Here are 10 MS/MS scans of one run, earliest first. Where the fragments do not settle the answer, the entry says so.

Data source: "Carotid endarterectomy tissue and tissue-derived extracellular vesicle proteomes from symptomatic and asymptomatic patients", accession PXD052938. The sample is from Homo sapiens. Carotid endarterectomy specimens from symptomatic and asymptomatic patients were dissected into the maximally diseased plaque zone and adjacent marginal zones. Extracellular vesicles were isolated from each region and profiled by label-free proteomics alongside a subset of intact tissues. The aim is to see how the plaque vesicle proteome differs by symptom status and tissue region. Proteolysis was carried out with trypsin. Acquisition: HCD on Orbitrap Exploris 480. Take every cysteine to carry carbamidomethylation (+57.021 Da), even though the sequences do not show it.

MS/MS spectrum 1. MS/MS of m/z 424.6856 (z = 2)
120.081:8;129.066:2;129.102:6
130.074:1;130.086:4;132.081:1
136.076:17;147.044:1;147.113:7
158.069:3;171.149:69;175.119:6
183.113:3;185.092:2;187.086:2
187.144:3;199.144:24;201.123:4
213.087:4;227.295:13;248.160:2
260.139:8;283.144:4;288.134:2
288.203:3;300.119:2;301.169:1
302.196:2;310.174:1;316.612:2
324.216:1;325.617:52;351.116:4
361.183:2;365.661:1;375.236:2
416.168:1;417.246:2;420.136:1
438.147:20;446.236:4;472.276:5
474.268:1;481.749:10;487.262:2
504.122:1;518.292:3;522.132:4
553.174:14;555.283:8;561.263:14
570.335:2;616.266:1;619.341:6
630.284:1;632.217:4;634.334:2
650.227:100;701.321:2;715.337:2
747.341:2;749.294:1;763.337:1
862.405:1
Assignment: no confident match

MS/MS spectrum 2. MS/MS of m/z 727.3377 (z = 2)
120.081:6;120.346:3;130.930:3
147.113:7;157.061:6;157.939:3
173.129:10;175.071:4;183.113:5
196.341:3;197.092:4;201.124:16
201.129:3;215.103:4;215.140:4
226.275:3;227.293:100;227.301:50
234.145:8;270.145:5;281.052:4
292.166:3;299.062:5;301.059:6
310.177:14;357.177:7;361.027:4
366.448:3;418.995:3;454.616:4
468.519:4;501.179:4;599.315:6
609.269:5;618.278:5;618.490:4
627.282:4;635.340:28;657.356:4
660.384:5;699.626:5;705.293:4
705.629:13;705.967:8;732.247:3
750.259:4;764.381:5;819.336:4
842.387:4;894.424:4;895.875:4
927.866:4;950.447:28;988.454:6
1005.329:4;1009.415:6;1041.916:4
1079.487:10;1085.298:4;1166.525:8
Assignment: LSSSEGEEPVEYK
Confidence in the match: high, 99%
Mods: none | Calculated monoisotopic mass: 1452.6620 Da | Precursor mass error: -0.8 ppm | Backbone bonds with an ion: 8 of 12 | Termini: one end was not made by the enzyme
Peak assignments:
950.447	y8
635.340	y5
201.124	b2
310.177	y2
1079.487	y9
173.129	a2
1166.525	y10
357.177	b4-H2O
147.113	y1
270.145	b3-H2O
764.381	y6
618.278	y11-H2O²⁺
183.113	b2-H2O
819.336	b8
627.282	y11²⁺
292.166	y2-H2O

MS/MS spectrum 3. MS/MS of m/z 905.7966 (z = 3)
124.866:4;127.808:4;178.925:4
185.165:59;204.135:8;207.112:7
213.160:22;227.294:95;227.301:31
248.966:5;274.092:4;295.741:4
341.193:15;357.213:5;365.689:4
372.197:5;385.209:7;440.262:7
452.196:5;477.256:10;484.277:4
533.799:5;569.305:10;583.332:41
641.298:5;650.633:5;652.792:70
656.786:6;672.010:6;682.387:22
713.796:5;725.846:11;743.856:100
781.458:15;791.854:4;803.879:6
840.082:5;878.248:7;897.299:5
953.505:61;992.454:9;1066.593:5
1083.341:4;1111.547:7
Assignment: unassigned

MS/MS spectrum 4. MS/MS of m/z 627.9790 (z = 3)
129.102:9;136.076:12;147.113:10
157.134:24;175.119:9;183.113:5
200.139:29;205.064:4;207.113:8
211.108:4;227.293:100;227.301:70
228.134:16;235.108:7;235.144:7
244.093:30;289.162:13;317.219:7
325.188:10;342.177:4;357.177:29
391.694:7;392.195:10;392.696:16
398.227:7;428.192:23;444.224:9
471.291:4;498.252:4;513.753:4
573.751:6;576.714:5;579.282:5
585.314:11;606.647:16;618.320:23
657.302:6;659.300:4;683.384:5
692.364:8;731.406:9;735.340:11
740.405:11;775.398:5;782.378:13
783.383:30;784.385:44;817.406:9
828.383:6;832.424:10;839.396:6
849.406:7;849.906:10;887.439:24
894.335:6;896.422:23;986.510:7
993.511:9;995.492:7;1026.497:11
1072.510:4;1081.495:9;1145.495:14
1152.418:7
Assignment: ALQRVDGM[+15.9949]VGMLM[+31.9898]DGLK
Confidence in the match: low, 60%
Next best: ALQRVDGM[+15.9949]VGM[+31.9898]LMDGLK, very low, 30%
Positional isomers that this scan does not fully resolve.
Peak assignments for the first candidate:
157.134	a2
887.439	b8
896.422	y8
606.647	p-CH4SO³⁺
1026.497	b10-NH3
740.405	b7
147.113	y1
849.906	y15²⁺+i
129.102	y1-H2O
817.406	y15-CH4SO²⁺
444.224	b8²⁺
317.219	y3
995.492	y9
986.510	b9
849.406	y15²⁺
839.396	y7
683.384	b6
579.282	b11-NH3²⁺
513.753	b10-NH3²⁺
498.252	y9²⁺

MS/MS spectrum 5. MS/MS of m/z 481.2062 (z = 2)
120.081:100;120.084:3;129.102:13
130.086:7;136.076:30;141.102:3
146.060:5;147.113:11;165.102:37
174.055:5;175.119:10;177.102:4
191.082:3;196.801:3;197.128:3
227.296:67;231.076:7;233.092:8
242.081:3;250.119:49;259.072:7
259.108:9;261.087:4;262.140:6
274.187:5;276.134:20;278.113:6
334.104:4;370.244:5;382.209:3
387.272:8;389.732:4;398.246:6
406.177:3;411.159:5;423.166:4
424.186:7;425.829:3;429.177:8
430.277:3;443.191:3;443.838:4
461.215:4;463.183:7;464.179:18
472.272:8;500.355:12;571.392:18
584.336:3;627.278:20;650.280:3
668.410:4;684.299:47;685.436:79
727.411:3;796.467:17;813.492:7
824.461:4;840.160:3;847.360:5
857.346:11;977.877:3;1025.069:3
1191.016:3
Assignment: NYGFW[+31.9898]DK
Confidence in the match: fairly high, 90%
Mods: dioxidation on W5 | Calculated monoisotopic mass: 960.3977 Da | Precursor mass error: +0.1 ppm | Backbone bonds with an ion: 5 of 6
Peak assignments:
120.081	immonium F
250.119	a2
684.299	y5
136.076	immonium Y
627.278	y4
129.102	y1-H2O
147.113	y1
463.183	y3-NH3
130.086	y1-NH3
424.186	y6²⁺
262.140	y2
278.113	b2
847.360	y6
261.087	b2-NH3
423.166	int GFW[+31.9898]

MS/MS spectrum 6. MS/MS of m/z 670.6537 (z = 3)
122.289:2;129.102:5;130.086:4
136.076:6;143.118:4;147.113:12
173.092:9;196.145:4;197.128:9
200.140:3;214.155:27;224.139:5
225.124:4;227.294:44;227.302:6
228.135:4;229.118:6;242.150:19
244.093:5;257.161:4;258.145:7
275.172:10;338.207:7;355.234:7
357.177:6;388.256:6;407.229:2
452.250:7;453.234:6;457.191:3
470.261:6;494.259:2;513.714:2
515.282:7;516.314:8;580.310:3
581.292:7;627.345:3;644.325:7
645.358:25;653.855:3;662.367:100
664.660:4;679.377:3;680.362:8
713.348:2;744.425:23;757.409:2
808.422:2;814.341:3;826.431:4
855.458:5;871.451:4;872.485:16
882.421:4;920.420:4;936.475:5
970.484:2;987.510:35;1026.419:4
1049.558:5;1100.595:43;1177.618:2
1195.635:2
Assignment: LDVHM[+15.9949]DSPDINIEGPDVK
Confidence in the match: fairly high, 85%
Next best: anything else, very low, 15%
Mods: oxidation on M5 | Calculated monoisotopic mass: 2008.9412 Da | Precursor mass error: -0.9 ppm | Backbone bonds with an ion: 8 of 17 | Termini: one end was not made by the enzyme
Peak assignments:
147.113	y1
644.325	y6
515.282	y5
258.145	y5²⁺
229.118	b2
129.102	y1-H2O
882.421	y16-H2O²⁺
1026.419	b9
871.451	y8
130.086	y1-NH3
814.341	b7
757.409	y7
513.714	b9²⁺

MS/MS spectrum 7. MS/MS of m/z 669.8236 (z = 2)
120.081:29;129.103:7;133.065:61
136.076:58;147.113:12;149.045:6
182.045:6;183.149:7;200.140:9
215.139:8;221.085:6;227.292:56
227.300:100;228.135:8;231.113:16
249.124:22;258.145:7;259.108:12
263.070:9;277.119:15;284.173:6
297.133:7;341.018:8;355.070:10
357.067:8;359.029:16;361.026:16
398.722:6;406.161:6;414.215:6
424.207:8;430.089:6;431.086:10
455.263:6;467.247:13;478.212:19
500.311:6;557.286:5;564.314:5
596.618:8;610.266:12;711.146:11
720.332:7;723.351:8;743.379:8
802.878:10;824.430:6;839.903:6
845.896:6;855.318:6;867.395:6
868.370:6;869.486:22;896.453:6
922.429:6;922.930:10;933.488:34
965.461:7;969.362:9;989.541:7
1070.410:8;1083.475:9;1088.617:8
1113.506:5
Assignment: EFEPLLNWM[+31.9898]K
Confidence in the match: low, 55%
Next best: EFEPLLNW[+31.9898]MK, very low, 30%
Positional isomers that this scan does not fully resolve.
Peak assignments for the first candidate:
933.488	y7
120.081	immonium F
249.124	a2
478.212	y3-H2O
277.119	b2
467.247	y7²⁺
610.266	y4
259.108	b2-H2O
147.113	y1
723.351	y5
129.103	y1-H2O
406.161	b3

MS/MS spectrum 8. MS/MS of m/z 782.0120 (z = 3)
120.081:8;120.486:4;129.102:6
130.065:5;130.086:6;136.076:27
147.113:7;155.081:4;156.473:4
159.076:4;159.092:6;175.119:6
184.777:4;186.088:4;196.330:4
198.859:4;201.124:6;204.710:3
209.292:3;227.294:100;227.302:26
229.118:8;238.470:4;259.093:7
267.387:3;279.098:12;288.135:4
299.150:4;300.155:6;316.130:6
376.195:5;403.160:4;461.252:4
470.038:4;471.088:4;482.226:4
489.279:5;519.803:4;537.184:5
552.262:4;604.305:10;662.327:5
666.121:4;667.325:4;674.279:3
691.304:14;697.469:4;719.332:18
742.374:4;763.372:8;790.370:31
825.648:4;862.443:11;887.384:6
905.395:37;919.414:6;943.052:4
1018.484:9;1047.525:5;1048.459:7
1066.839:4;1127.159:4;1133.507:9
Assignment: VW[+31.9898]TSGQVEEYDLDADDINSR
Confidence in the match: medium, 80%
Next best: anything else, very low, 20%
Peak assignments:
905.395	y8
790.370	b7
136.076	immonium Y
719.332	y6
691.304	b6
604.305	y5
1133.507	y10
1018.484	y9
1048.459	b9
175.119	y1
159.092	immonium W
919.414	b8
887.384	y8-H2O
300.155	int LDA
376.195	y3
537.184	int EEYD
489.279	y4
674.279	b6-NH3

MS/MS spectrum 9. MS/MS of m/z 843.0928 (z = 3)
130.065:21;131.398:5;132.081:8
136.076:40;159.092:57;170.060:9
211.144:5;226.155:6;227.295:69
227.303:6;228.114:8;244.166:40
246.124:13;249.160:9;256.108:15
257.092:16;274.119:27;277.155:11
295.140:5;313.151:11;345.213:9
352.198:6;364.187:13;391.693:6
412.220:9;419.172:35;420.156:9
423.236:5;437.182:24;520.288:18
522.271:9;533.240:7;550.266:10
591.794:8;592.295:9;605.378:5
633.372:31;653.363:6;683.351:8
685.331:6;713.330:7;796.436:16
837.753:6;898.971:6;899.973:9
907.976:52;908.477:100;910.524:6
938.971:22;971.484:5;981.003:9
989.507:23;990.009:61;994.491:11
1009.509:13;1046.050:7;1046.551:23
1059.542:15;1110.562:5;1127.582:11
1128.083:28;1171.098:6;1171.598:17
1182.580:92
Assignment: WSYLYPLATHIPNSGSFTFTPK
Confidence in the match: fairly high, 90%
Mods: none | Calculated monoisotopic mass: 2526.2583 Da | Precursor mass error: -0.7 ppm | Backbone bonds with an ion: 9 of 21
Peak assignments:
908.477	y17²⁺+i
1182.580	y11
159.092	immonium W
907.976	y17²⁺
136.076	immonium Y
244.166	y2
419.172	b3-H2O
633.372	int PLATHI
1128.083	y20²⁺+i
274.119	b2
437.182	b3
989.507	y18²⁺
520.288	int PLATH
256.108	b2-H2O
246.124	a2
364.187	int SYL
277.155	int YL
1127.582	y20²⁺
550.266	b4
981.003	y18-NH3²⁺
249.160	int YL-CO
345.213	y3
522.271	a4
592.295	y11²⁺+i
412.220	int IPNS
591.794	y11²⁺
713.330	b5
1046.050	y19²⁺
226.155	y2-H2O
685.331	a5
1171.098	y21²⁺
352.198	int THI
898.971	y17-H2O²⁺
211.144	int PL
423.236	int LATH
971.484	y9

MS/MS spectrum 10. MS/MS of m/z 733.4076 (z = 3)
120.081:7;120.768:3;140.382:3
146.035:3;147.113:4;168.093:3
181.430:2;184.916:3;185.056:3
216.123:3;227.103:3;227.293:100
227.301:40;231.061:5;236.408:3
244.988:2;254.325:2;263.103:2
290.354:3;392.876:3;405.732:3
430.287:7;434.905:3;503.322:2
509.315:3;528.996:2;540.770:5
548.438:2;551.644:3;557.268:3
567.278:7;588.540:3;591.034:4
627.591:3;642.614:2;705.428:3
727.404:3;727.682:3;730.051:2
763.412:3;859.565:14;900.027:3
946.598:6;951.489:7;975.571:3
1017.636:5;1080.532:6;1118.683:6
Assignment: DN[+0.9840]GIRPPSLETASPLYLLLK
Confidence in the match: low, 40%
Next best: anything else, low, 60%
Peak assignments:
859.565	y7
951.489	b9
430.287	y7²⁺
946.598	y8
1080.532	b10
1118.683	y10
231.061	b2
540.770	b10²⁺
1017.636	y9
147.113	y1
727.404	p-H2O³⁺
557.268	b5
975.571	y18-H2O²⁺
503.322	int LYLL